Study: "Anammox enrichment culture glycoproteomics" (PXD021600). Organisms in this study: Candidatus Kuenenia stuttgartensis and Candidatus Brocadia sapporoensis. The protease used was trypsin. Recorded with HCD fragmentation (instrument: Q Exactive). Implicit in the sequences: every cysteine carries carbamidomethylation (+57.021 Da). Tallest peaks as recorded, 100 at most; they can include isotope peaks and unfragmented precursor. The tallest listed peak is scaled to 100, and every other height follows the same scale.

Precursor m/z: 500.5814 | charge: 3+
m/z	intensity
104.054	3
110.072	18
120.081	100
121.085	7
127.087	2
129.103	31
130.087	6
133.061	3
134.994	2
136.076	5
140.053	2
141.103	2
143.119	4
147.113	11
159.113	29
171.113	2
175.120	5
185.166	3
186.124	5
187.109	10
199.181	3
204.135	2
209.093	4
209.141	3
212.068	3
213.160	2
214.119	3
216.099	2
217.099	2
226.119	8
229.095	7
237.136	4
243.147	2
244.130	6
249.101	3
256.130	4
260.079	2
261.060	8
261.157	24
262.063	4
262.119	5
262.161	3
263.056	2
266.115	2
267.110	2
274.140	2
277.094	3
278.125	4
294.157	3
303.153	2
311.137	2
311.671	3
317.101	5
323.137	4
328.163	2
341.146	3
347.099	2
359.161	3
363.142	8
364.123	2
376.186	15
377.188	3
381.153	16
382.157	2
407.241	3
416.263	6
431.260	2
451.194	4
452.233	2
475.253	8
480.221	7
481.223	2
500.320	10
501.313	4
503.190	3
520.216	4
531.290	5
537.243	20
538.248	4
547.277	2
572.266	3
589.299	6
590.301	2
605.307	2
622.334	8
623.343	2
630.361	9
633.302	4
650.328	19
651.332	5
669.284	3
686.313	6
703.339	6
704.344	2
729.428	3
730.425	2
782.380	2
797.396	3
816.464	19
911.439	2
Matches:
  NEHVGLFNNVDNK	99%
Modified residues: none; Elemental formula: C64H98N20O22; Calculated monoisotopic mass: 1498.7165 Da; Precursor mass error: +3.9 ppm; Explained intensity: 66%; Cleavages seen: 10 of 12; Residues whose order the peaks leave open: N1-H3
Fragment assignments: 110.072 imm H | 120.081 imm F | 121.085 imm F isotope | 129.103 y1-H2O+ | 130.087 y1-NH3+ | 143.119 internal GL-CO | 147.113 y1+ | 171.113 internal GL | 186.124 internal NV-CO | 209.141 internal HV-CO | 214.119 internal NV | 216.099 a2+ | 229.095 internal NN | 237.136 internal HV | 243.147 y2-H2O+ | 244.130 y2-NH3+ | 249.101 internal EH-H2O | 261.157 y2+ | 262.119 internal FN | 262.161 y2+ isotope | 267.110 internal EH | 294.157 internal HVG | 328.163 internal NNV | 359.161 y3-NH3+ | 363.142 b3-H2O+ | 364.123 b3-NH3+ | 376.186 y3+ | 377.188 y3+ isotope | 381.153 b3+ | 382.157 b3+ isotope | 407.241 internal HVGL | 475.253 y4+ | 480.221 b4+ | 481.223 b4+ isotope | 520.216 b5-NH3+ | 537.243 b5+ | 538.248 b5+ isotope | 572.266 y5-NH3+ | 589.299 y5+ | 590.301 y5+ isotope | 622.334 a6+ | 623.343 a6+ isotope | 633.302 b6-NH3+ | 650.328 b6+ | 651.332 b6+ isotope | 686.313 y6-NH3+ | 703.339 y6+ | 704.344 y6+ isotope | 797.396 b7+ | 911.439 b8+